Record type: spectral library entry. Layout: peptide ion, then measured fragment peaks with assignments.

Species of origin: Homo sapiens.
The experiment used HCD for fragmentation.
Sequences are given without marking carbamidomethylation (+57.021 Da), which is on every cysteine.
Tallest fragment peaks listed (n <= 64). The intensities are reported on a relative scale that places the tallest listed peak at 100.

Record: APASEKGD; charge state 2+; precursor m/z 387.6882
m/z: 352.168 | abundance: 100 | label: y7^2
m/z: 606.278 | abundance: 45 | label: y6
m/z: 290.909 | abundance: 32
m/z: 141.103 | abundance: 27 | label: a2
m/z: 156.949 | abundance: 25
m/z: 169.098 | abundance: 25 | label: b2
m/z: 535.239 | abundance: 22 | label: y5
m/z: 129.103 | abundance: 19
m/z: 284.011 | abundance: 17
m/z: 343.164 | abundance: 10 | label: y7-H2O^2
m/z: 319.165 | abundance: 10 | label: y3
m/z: 253.142 | abundance: 7
m/z: 118.973 | abundance: 7
m/z: 703.330 | abundance: 6 | label: y7
m/z: 329.022 | abundance: 6
m/z: 239.090 | abundance: 6
m/z: 313.027 | abundance: 5
m/z: 240.136 | abundance: 3 | label: b3
m/z: 164.921 | abundance: 3
m/z: 359.032 | abundance: 3
m/z: 283.026 | abundance: 3
m/z: 242.188 | abundance: 3
m/z: 272.047 | abundance: 3
m/z: 360.029 | abundance: 3
m/z: 292.866 | abundance: 2
m/z: 191.068 | abundance: 2 | label: y2
m/z: 588.259 | abundance: 2
m/z: 343.661 | abundance: 2
m/z: 256.004 | abundance: 2
m/z: 164.932 | abundance: 2
m/z: 416.217 | abundance: 2 | label: internal ASEK
m/z: 275.210 | abundance: 2
m/z: 355.073 | abundance: 2
m/z: 252.931 | abundance: 2
m/z: 194.947 | abundance: 2
m/z: 284.891 | abundance: 2
m/z: 361.027 | abundance: 2
m/z: 298.887 | abundance: 2
m/z: 299.063 | abundance: 2
m/z: 398.209 | abundance: 2
m/z: 448.204 | abundance: 2 | label: y4
m/z: 147.113 | abundance: 2
m/z: 317.894 | abundance: 2
m/z: 236.936 | abundance: 2
m/z: 270.111 | abundance: 2
m/z: 656.572 | abundance: 2
m/z: 129.055 | abundance: 2
m/z: 331.781 | abundance: 2
m/z: 370.996 | abundance: 1
m/z: 134.046 | abundance: 1 | label: y1
m/z: 313.962 | abundance: 1
m/z: 248.134 | abundance: 1
m/z: 234.939 | abundance: 1
m/z: 189.344 | abundance: 1
m/z: 149.046 | abundance: 1
m/z: 147.895 | abundance: 1
m/z: 150.874 | abundance: 1
Est. probability: 0.99

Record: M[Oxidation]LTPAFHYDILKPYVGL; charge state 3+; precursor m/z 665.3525
m/z: 261.126 | abundance: 100 | label: b2
m/z: 233.132 | abundance: 87 | label: a2
m/z: 548.307 | abundance: 49 | label: y5
m/z: 169.134 | abundance: 37
m/z: 197.129 | abundance: 34 | label: b2-CH4SO
m/z: 817.444 | abundance: 34 | label: y14^2+i
m/z: 110.072 | abundance: 27 | label: imm(H)
m/z: 816.946 | abundance: 27 | label: y14^2
m/z: 200.140 | abundance: 21
m/z: 362.175 | abundance: 21 | label: b3
m/z: 360.191 | abundance: 21 | label: internal PYV
m/z: 676.400 | abundance: 20 | label: y6
m/z: 1102.598 | abundance: 19
m/z: 129.102 | abundance: 18
m/z: 1058.535 | abundance: 18
m/z: 867.467 | abundance: 17 | label: y15^2
m/z: 488.289 | abundance: 17 | label: internal KPYV
m/z: 298.177 | abundance: 16 | label: b3-CH4SO
m/z: 957.475 | abundance: 16
m/z: 1180.654 | abundance: 16 | label: y10
m/z: 844.399 | abundance: 14
m/z: 189.124 | abundance: 13 | label: y2
m/z: 228.135 | abundance: 13
m/z: 945.461 | abundance: 12
m/z: 1181.675 | abundance: 12
m/z: 270.145 | abundance: 12 | label: internal TPA
m/z: 141.102 | abundance: 12 | label: internal PA-CO
m/z: 136.076 | abundance: 12 | label: imm(Y)
m/z: 132.103 | abundance: 11 | label: y1
m/z: 644.686 | abundance: 10
m/z: 1017.608 | abundance: 7 | label: y9
m/z: 120.081 | abundance: 7 | label: imm(F)
m/z: 789.488 | abundance: 7 | label: y7
m/z: 453.225 | abundance: 7 | label: internal PAFH
m/z: 169.097 | abundance: 7 | label: internal PA
m/z: 375.703 | abundance: 6
m/z: 708.885 | abundance: 6
m/z: 731.317 | abundance: 6 | label: internal PAFHYD
m/z: 1085.561 | abundance: 6
m/z: 659.866 | abundance: 6
m/z: 659.355 | abundance: 6 | label: y11^2
m/z: 538.242 | abundance: 5
m/z: 285.134 | abundance: 5 | label: internal FH
m/z: 288.192 | abundance: 5 | label: y3
m/z: 1318.705 | abundance: 5
m/z: 417.213 | abundance: 5 | label: internal TPAF
m/z: 389.219 | abundance: 5 | label: internal KPY
m/z: 392.180 | abundance: 5 | label: internal YDI
m/z: 294.955 | abundance: 5
m/z: 658.395 | abundance: 5
m/z: 514.747 | abundance: 5
m/z: 832.355 | abundance: 5
m/z: 217.137 | abundance: 5
m/z: 952.518 | abundance: 5
m/z: 613.335 | abundance: 5 | label: b6-CH4SO
m/z: 1018.598 | abundance: 5
m/z: 601.372 | abundance: 5
m/z: 1963.969 | abundance: 5
m/z: 130.032 | abundance: 4
m/z: 614.329 | abundance: 4
m/z: 927.446 | abundance: 4
m/z: 545.301 | abundance: 4
m/z: 773.924 | abundance: 4
m/z: 1086.591 | abundance: 4
Est. probability: 0.99